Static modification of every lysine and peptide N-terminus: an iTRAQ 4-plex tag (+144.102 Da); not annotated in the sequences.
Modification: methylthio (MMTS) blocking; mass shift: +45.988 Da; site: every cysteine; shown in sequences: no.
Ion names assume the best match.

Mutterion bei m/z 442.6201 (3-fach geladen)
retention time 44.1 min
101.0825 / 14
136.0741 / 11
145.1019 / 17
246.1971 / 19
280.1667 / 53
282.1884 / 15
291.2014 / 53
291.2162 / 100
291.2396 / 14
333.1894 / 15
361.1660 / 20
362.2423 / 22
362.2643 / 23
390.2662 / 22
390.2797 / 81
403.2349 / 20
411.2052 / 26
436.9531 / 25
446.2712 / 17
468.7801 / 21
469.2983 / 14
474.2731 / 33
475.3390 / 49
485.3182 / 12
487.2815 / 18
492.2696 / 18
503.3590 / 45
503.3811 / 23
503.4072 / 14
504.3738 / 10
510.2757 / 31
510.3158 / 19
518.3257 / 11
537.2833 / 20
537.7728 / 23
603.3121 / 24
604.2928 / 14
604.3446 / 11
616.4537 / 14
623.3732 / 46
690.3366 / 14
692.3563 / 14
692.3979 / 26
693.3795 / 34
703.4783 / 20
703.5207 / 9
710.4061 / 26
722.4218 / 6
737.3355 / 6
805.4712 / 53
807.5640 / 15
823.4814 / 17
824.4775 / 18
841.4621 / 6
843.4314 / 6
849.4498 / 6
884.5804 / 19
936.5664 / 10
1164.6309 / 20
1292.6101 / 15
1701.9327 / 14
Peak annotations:
y1 +K 291.2162
y2 +V 390.2797
y3 +L 503.3590
y4 +L 616.4537
y5 +S 703.4783
b2 +HE 411.2052
b3 +V 510.2757
b4 +L 623.3732
b5 +S 710.4061
b6 +L 823.4814
b7 +L 936.5664
b7^2 468.7801
b8^2 +V 518.3257
b3-H2O 492.2696
b5-H2O 692.3979
b6-H2O 805.4712
b6-H2O^2 403.2349
Sequence: HEVLSLLVK
Confidence in the match: 0.99
Molecular formula: C56[13C]6H108N14[15N]2O15
Calculated monoisotopic mass: 1324.8322 Da
Neutral mass: 1324.838 Da

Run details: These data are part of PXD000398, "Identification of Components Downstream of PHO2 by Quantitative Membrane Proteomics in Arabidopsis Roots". The sample under study is from Arabidopsis thaliana. Digestion protease: trypsin. The data come from TripleTOF 5600.